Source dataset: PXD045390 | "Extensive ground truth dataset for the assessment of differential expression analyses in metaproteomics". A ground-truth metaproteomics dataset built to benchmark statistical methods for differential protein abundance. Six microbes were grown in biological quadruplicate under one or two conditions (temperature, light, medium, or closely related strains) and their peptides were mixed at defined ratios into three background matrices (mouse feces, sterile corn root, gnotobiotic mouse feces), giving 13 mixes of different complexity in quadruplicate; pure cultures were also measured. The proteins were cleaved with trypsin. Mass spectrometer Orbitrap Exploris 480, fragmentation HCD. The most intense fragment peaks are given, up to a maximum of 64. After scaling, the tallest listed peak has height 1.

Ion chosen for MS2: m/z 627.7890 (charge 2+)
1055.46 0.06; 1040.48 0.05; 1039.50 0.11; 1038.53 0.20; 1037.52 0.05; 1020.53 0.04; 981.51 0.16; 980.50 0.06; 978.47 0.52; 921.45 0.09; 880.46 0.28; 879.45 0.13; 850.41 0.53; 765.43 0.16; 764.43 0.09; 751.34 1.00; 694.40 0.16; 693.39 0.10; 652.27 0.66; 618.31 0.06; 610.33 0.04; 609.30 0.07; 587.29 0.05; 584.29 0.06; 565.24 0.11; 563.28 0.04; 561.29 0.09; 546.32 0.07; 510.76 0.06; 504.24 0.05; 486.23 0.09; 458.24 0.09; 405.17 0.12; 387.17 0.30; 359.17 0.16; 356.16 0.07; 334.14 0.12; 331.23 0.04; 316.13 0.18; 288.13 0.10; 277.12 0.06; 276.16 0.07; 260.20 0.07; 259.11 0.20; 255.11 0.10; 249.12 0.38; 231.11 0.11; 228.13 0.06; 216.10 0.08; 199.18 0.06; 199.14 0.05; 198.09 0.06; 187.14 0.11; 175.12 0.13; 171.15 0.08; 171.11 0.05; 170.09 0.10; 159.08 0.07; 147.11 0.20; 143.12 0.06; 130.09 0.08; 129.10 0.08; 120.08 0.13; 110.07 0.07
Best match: EFGAVVSC[+57.0215]ETR [strong]
Modified residues: carbamidomethylation on C8
Chemical formula: C52H83N15O19S
Calculated mass: 1253.5710 Da
Share of listed intensity explained: 57%
Precursor neutral mass: 1253.563 Da
Residues the ladder does not order: E1-F2, C8-E9
Annotation:
m/z 120.08: F immonium
m/z 143.12: internal AV-CO
m/z 171.11: internal AV
m/z 171.15: internal VV-CO
m/z 175.12: y_1
m/z 199.14: internal VV
m/z 228.13: internal GAV
m/z 249.12: a_2
m/z 259.11: b_2-H2O
m/z 276.16: y_2
m/z 277.12: b_2
m/z 316.13: b_3-H2O
m/z 334.14: b_3
m/z 387.17: b_4-H2O
m/z 405.17: b_4
m/z 486.23: b_5-H2O
m/z 504.24: b_5
m/z 565.24: y_4
m/z 652.27: y_5
m/z 751.34: y_6
m/z 850.41: y_7
m/z 921.45: y_8
m/z 978.47: y_9
Another precursor seems to contribute: GGTGTDAFNTAIK [z=2] - y_1 147.11, b_3 216.10, y_2 260.20, y_3 331.23, y_5 546.32, y_6 693.39, y_7 764.43, y_8 879.45, y_9 980.50, y_10 1037.52